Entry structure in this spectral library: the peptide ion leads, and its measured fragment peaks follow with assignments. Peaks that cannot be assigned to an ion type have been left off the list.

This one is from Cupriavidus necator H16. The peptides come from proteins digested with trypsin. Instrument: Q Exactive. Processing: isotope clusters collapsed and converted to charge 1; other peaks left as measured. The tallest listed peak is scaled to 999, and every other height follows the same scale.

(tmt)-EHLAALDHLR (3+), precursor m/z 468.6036
- 102.056, 84 [imm. E]
- 110.072, 443 [imm. H]
- 112.088, 135 [imm. R-NH3]
- 158.093, 224 [y1-NH3]
- 175.120, 701 [y1]
- 230.172, 999 [tag ion]
- 248.641, 221 [b2++]
- 288.205, 79 [y2]
- 359.215, 335 [b1]
- 425.264, 359 [y3]
- 496.274, 872 [b2]
- 540.292, 127 [y4]
- 609.360, 264 [b3]
- 653.375, 99 [y5]
- 680.397, 146 [b4]
- 724.414, 163 [y6]
- 795.449, 183 [y7]
Match confidence: 99%

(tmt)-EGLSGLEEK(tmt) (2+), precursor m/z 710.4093
- 102.056, 21 [imm. E]
- 230.171, 332 [tag ion]
- 331.219, 35 [a1]
- 359.214, 60 [b1]
- 376.277, 115 [y1]
- 416.236, 54 [b2]
- 501.324, 43 [a3]
- 505.320, 33 [y2]
- 529.319, 42 [b3]
- 616.354, 40 [b4]
- 634.361, 20 [y3]
- 673.374, 21 [b5]
- 747.441, 16 [y4]
- 786.459, 25 [b6]
- 804.466, 37 [y5]
- 891.502, 45 [y6]
- 915.500, 32 [b7]
- 1044.537, 24 [b8]
- 1061.604, 34 [y8]
- 1419.813, 999 [precursor]
Match confidence: 99%

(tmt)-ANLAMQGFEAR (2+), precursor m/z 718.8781
- 101.072, 73 [imm. Q]
- 102.056, 46 [imm. E]
- 104.054, 90 [imm. M]
- 112.088, 73 [imm. R-NH3]
- 120.082, 276 [imm. F]
- 158.094, 135 [y1-NH3]
- 175.120, 351 [y1]
- 229.131, 83 [y2-NH3]
- 230.172, 999 [tag ion]
- 246.158, 366 [y2]
- 273.214, 159 [a1]
- 301.209, 239 [b1]
- 333.158, 77 [int QGF]
- 415.252, 184 [b2]
- 500.342, 84 [a3]
- 528.336, 149 [b3]
- 579.291, 55 [y5]
- 599.374, 293 [b4]
- 730.416, 151 [b5]
- 838.389, 60 [y7]
- 858.475, 87 [b6]
- 909.426, 101 [y8]
- 915.495, 202 [b7]
- 1022.511, 50 [y9]
- 1062.559, 47 [b8]
- 1136.554, 137 [y10]
- 1191.609, 55 [b9]
Match confidence: 99%